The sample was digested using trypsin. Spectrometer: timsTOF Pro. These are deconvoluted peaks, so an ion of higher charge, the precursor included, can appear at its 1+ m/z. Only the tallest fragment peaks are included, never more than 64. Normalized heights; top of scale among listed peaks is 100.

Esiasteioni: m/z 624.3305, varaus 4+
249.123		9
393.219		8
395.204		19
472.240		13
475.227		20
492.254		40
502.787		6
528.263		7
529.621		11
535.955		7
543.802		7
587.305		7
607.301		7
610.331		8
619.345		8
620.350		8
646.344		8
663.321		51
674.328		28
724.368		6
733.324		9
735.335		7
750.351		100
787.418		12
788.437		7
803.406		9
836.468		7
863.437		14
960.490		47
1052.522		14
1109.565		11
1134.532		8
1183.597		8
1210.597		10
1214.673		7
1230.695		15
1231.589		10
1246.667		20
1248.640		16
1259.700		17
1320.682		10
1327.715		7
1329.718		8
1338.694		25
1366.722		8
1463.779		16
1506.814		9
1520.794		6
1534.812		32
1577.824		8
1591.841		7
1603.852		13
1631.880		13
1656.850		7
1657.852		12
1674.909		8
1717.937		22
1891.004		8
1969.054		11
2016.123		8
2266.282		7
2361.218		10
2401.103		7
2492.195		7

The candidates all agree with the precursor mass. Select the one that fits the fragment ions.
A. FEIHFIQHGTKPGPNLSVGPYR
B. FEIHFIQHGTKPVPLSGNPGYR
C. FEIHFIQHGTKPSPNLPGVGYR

Choice B (FEIHFIQHGTKPVPLSGNPGYR). Ion types: b and y; matched: 7 for A, 14 for B and 7 for C.

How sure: 99%
Assigned peaks:
m/z 249.12: a2
m/z 395.20: y3
m/z 472.24: y9-NH3^2
m/z 475.23: y4-NH3
m/z 492.25: y4
m/z 663.32: y6
m/z 674.33: b5
m/z 733.32: y7-NH3
m/z 750.35: y7
m/z 787.42: b6
m/z 863.44: y8
m/z 960.49: y9
m/z 1052.52: b8
m/z 1109.57: b9
m/z 1210.60: b10
m/z 1320.68: b11-H2O
m/z 1338.69: b11
m/z 1506.81: a13
m/z 1534.81: b13
m/z 1631.88: b14